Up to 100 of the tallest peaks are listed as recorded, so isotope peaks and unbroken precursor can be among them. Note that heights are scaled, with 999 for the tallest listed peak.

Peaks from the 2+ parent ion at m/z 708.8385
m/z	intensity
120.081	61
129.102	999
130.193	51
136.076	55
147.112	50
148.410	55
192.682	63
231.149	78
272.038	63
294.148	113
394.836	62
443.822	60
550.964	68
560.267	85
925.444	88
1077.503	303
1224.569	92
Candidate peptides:
* KFSETTVQSDM(+15.99)K [90%]
PTMs: oxidation on M11
Elemental formula: C59H97N15O23S
Error: +1.6 ppm
Matched intensity: 76%
Protein: Heat shock 70 kDa protein (PF3D7_0831700, K7NTP5)
Location: 106-117
Precursor neutral mass: 1415.662 Da
Assignments: 129.102 [y1-H2O]; 1077.503 [y10-CH4SO]; 294.148 [y2]; 1224.569 [y11-CH4SO]; 925.444 [y8]; 560.267 [y5-CH4SO]; 120.081 [F immonium]; 147.112 [y1]

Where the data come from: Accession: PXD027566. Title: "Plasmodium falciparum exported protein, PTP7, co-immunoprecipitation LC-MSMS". Material from Plasmodium falciparum 3D7 was analysed. Experimental condition: material: infected red blood cells, mid-trophozoite stage; genotype: PTP7-GFP endogenous tag; treatment: GFP-Trap pull-down of PTP7-GFP; time: mid-trophozoite stage; medium: RPMI 1640 with human serum and AlbuMAX II, human red blood cells; extract: co-immunoprecipitation eluate (GFP-Trap). Proteolysis: trypsin. For these measurements the instrument was Q Exactive HF.